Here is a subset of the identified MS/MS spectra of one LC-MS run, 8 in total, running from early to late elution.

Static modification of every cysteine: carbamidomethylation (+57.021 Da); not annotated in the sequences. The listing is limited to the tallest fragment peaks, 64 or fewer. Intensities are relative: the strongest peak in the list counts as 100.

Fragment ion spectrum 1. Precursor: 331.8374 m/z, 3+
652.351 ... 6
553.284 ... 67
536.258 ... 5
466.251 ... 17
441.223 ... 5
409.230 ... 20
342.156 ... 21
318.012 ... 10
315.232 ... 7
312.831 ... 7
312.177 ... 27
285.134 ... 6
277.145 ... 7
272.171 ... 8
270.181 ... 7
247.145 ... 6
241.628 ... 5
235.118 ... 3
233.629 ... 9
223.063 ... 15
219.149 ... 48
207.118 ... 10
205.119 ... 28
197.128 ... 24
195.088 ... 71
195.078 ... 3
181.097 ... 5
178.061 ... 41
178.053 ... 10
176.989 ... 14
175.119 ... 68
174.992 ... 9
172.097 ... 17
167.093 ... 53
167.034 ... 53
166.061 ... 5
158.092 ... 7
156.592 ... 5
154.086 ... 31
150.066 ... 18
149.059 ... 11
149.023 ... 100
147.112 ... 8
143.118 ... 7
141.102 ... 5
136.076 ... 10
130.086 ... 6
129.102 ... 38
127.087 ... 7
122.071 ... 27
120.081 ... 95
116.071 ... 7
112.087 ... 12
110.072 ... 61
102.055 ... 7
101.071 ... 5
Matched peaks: imm. H = 110.072; imm. R-NH3 = 112.087; imm. F = 120.081; y2^2 = 156.592; y1-NH3 = 158.092; a2 = 167.093; y1 = 175.119; b2 = 195.088; y3^2 = 205.119; internal-FV-CO = 219.149; y4^2 = 233.629; internal-PH = 235.118; internal-FV = 247.145; y5^2 = 277.145; internal-HF = 285.134; y2 = 312.177; y8^3 = 312.831; b3 = 342.156; y3 = 409.230; b4 = 441.223; y4 = 466.251; y5-NH3 = 536.258; y5 = 553.284; y6 = 652.351
Likeliest peptide: GHFVSGPHR
ID confidence: 99%
Close rivals: nothing close

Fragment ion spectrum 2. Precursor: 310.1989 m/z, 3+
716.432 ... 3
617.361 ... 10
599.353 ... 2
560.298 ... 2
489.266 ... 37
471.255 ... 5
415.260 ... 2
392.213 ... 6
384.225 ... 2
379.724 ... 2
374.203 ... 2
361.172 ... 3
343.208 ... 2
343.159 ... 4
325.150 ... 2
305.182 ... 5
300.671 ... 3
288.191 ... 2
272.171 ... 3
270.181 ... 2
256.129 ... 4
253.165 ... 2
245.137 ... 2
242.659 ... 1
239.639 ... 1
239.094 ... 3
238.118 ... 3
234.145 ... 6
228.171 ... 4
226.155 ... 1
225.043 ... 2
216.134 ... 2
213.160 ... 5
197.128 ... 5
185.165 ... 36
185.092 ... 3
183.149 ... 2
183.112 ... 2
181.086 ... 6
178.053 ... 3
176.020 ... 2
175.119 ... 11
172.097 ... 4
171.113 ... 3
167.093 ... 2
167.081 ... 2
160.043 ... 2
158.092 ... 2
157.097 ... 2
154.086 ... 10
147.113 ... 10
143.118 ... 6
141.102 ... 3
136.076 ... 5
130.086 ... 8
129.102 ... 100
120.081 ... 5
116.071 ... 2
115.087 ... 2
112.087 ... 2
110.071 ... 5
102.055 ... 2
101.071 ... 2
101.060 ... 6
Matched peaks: y1-H2O = 129.102; y1-NH3 = 130.086; y1 = 147.113; a2 = 185.165; b2 = 213.160; y2-H2O = 216.134; y2 = 234.145; internal-PSA-H2O = 238.118; y5^2 = 245.137; internal-PSA = 256.129; y6-NH3^2 = 300.671; y3 = 305.182; internal-PSAS = 343.159; y4-H2O = 374.203; internal-KPSA = 384.225; y4 = 392.213; y8^2 = 415.260; y5-H2O = 471.255; y5 = 489.266; y6-H2O = 599.353; y6 = 617.361; y7 = 716.432
Likeliest peptide: VLVKPSASK
ID confidence: 99%
Close rivals: nothing close

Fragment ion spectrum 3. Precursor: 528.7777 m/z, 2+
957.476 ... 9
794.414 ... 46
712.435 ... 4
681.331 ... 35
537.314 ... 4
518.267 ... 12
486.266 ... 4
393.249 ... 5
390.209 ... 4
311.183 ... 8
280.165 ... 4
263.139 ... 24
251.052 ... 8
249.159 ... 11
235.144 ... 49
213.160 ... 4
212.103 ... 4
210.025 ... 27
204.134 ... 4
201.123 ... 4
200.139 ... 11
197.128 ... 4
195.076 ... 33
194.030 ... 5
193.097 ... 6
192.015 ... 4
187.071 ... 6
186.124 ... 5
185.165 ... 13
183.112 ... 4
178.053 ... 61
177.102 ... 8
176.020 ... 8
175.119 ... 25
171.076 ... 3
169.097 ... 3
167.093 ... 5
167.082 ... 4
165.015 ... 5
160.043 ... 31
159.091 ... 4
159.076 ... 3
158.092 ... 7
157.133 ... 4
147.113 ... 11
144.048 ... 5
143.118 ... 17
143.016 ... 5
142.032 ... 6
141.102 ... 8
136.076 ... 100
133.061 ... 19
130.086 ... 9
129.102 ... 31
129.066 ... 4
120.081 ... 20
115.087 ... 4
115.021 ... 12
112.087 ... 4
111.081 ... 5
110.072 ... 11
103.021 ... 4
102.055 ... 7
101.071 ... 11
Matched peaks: imm. Q = 101.071; imm. R-NH3 = 112.087; imm. Y = 136.076; y1-NH3 = 158.092; y1 = 175.119; a2 = 235.144; b2 = 263.139; y3 = 390.209; y4 = 518.267; y5 = 681.331; y6 = 794.414; y7 = 957.476
Likeliest peptide: VYLYQNTR
ID confidence: 99%
Close rivals: nothing close

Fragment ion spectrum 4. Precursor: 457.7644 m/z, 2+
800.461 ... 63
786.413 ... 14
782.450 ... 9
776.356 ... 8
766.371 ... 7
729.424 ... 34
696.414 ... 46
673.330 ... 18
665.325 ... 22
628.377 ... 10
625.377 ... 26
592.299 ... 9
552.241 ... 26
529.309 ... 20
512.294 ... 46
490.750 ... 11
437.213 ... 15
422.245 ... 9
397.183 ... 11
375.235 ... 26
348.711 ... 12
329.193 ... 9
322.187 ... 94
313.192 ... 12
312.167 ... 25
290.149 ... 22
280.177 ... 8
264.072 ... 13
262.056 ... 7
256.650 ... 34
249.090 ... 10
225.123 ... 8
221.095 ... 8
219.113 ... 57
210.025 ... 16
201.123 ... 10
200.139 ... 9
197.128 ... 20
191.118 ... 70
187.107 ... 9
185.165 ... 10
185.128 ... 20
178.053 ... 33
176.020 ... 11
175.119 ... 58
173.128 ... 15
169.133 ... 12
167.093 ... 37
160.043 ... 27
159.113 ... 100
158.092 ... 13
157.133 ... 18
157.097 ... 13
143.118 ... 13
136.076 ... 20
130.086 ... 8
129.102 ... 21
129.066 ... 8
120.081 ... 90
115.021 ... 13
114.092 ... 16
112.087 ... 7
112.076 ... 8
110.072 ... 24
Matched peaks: imm. H = 110.072; imm. R-NH3 = 112.087; imm. F = 120.081; y1-NH3 = 158.092; y1 = 175.119; a2 = 191.118; b2 = 219.113; y4^2 = 256.650; b3 = 290.149; y5^2 = 313.192; internal-ALH = 322.187; y6^2 = 348.711; y3 = 375.235; y7^2 = 422.245; y4 = 512.294; y5 = 625.377; y6 = 696.414
Likeliest peptide: AFALHSLR
ID confidence: 99%
Close rivals: nothing close

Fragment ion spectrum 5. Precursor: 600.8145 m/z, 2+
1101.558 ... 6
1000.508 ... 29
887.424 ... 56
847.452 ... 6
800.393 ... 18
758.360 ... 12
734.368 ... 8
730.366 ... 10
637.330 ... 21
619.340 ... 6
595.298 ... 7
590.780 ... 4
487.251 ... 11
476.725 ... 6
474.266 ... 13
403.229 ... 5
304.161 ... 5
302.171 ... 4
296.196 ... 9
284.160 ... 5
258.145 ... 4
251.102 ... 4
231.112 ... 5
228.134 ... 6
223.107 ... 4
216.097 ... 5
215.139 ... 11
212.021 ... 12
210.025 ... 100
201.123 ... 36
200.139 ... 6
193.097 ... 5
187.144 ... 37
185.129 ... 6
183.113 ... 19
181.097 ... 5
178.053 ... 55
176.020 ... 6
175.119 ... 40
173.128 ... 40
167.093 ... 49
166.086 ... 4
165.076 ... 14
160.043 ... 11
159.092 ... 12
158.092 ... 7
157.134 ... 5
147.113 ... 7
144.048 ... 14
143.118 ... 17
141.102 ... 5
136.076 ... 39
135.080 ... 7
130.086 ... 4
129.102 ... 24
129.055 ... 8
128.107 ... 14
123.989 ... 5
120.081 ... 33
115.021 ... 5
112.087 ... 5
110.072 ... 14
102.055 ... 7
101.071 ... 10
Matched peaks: imm. E = 102.055; imm. R-NH3 = 112.087; imm. Y = 136.076; y1-NH3 = 158.092; a2 = 173.128; y1 = 175.119; b2-H2O = 183.113; b2 = 201.123; internal-TIS-H2O = 284.160; b3-H2O = 296.196; internal-TIS = 302.171; y2 = 304.161; y3 = 403.229; y4 = 474.266; y5 = 637.330; y6 = 800.393; y7 = 887.424; y8 = 1000.508; y9 = 1101.558
Likeliest peptide: VTISYYAVER
ID confidence: 99%
Close rivals: nothing close

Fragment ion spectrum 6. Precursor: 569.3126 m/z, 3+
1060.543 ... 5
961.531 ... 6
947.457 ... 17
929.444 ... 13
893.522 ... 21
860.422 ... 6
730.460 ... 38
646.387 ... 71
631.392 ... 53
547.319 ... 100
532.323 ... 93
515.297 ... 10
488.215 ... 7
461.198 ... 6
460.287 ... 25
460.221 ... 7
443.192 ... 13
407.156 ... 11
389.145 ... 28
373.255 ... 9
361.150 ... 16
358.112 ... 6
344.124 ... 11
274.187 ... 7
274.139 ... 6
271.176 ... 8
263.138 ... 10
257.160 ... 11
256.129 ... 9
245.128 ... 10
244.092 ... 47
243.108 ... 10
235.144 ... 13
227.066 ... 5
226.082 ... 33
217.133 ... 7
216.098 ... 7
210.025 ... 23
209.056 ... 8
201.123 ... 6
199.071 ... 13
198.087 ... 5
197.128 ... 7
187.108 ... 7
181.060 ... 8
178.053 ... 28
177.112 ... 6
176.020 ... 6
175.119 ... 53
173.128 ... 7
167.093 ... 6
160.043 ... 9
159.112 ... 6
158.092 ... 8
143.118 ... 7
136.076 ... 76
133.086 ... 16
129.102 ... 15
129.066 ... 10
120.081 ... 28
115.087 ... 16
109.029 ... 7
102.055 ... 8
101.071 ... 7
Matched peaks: a2 = 101.071; imm. F = 120.081; b2 = 129.066; y1-NH3 = 158.092; y1 = 175.119; b3-NH3 = 226.082; b3 = 243.108; internal-VSS-H2O = 256.129; y2-NH3 = 257.160; internal-VSS = 274.139; y2 = 274.187; y3 = 373.255; y4 = 460.287; y5 = 547.319; y6 = 646.387; b8 = 860.422; b9-H2O = 929.444; b9 = 947.457; y9 = 961.531; b10 = 1060.543
Likeliest peptide: AGNFNKLDSIVSSVVR
ID confidence: 99%
Close rivals: nothing close

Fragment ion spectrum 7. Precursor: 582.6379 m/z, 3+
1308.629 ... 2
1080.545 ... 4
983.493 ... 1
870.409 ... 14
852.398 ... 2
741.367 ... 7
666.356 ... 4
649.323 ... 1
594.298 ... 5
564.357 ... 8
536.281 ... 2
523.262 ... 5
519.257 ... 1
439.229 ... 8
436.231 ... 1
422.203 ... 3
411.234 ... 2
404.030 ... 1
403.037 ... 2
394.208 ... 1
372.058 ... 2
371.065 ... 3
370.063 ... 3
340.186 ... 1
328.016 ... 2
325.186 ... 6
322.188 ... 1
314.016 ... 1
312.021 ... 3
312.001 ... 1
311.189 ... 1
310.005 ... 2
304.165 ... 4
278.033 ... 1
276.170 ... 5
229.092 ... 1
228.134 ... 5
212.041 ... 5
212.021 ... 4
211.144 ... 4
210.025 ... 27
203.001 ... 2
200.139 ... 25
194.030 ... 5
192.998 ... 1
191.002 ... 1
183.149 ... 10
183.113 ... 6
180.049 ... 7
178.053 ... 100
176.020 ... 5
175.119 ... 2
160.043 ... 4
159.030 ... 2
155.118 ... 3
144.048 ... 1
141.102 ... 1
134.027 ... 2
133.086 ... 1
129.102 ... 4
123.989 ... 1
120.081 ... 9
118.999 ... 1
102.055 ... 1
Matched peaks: imm. E = 102.055; imm. F = 120.081; y1 = 175.119; a2 = 200.139; b2 = 228.134; y2 = 322.188; b3 = 325.186; internal-PIE = 340.186; y3 = 436.231; internal-PINN = 439.229; y4 = 523.262; internal-PINNP = 536.281; y5 = 594.298; b6-NH3 = 649.323; b6 = 666.356; y6 = 741.367; y7-H2O = 852.398; y7 = 870.409; y8 = 983.493; y9 = 1080.545; y11 = 1308.629
Likeliest peptide: NLPINNPIEFASNFR
ID confidence: 99%
Close rivals: nothing close

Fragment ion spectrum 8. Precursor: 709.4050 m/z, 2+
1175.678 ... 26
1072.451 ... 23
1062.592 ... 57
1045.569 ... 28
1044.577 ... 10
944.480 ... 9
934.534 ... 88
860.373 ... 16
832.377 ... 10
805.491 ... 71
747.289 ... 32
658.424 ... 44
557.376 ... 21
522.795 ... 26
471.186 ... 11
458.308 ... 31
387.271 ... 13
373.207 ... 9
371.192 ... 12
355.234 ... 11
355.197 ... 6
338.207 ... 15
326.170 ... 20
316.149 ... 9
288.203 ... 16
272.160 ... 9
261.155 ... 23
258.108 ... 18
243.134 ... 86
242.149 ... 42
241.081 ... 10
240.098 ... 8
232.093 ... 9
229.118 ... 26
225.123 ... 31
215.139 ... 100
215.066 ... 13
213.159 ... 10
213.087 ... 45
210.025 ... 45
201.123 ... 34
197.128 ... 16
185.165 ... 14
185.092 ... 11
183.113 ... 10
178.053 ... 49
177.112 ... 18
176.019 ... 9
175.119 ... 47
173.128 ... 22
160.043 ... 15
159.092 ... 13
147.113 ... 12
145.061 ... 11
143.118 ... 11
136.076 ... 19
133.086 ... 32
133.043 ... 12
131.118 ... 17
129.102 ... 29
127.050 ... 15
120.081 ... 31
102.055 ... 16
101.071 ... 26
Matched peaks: imm. Q = 101.071; a1 = 102.055; imm. F = 120.081; internal-TV-CO = 173.128; y1 = 175.119; internal-TV-H2O = 183.113; internal-VL-CO = 185.165; internal-TV = 201.123; internal-VL = 213.159; a2 = 215.139; b2-H2O = 225.123; internal-QE-H2O = 240.098; internal-LQ = 242.149; b2 = 243.134; internal-QE = 258.108; internal-TVA = 272.160; y2 = 288.203; b3-H2O = 338.207; internal-LLQ = 355.234; internal-LQE = 371.192; y3 = 387.271; y4 = 458.308; y9-H2O^2 = 522.795; y5 = 557.376; y6 = 658.424; y7 = 805.491; y8 = 934.534; y9-H2O = 1044.577; y9-NH3 = 1045.569; y9 = 1062.592; y10 = 1175.678
Likeliest peptide: ELLQEFTVAVLR
ID confidence: 99%
Close rivals: nothing close

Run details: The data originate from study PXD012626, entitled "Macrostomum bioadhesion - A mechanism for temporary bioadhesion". The sample under study is from Macrostomum lignano. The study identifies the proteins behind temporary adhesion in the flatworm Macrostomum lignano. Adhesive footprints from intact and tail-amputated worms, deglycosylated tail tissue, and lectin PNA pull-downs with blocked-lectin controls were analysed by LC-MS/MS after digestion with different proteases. Sample details: strain: DV1; material: adhesive footprints. Protease for the digest: trypsin. MS/MS on Q Exactive, fragmentation by HCD.